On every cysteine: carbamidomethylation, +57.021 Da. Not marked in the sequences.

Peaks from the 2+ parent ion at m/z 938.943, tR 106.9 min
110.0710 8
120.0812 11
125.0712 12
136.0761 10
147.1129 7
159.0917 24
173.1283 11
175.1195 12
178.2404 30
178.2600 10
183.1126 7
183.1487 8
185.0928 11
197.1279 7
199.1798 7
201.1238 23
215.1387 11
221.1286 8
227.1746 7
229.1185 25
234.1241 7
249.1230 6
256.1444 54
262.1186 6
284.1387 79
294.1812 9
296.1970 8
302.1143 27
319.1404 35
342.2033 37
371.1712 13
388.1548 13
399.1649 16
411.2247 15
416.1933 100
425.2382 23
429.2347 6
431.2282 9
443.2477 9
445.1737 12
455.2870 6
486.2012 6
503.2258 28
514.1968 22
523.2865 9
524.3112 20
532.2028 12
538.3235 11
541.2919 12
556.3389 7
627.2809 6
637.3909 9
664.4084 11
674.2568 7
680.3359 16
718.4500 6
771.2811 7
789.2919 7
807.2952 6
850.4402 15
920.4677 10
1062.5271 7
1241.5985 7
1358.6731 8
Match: LDLLTVDGSGGGTGMSPWN [high]
PTMs: none
Chemical formula: C80H125N21O29S
Matched intensity: 39%
Cleavages seen: 7 of 18
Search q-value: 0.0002
Observed mass: 1875.871 Da
Cleavage: one end was not made by the enzyme
Order taken from the database: L1-D2, V6-M15, W18-N19
Annotated peaks:
immonium W	159.0917
a2+	201.1238
b2+	229.1185
y2-NH3+	302.1143
y2+	319.1404
b3+	342.2033
internal-SPW	371.1712
y3-NH3+	399.1649
y3+	416.1933
internal-LTVD	429.2347
internal-DLLT	443.2477
b4+	455.2870
y4-NH3+	486.2012
y4+	503.2258
b5-H2O+	538.3235
b5+	556.3389
b6-H2O+	637.3909
y6-NH3+	674.2568

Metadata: Sample source (organism): Moorella thermoacetica ATCC 39073. Sample details: strain: ATCC 39073. Digestion: trypsin. Fragmentation: HCD; instrument: Orbitrap Fusion Lumos.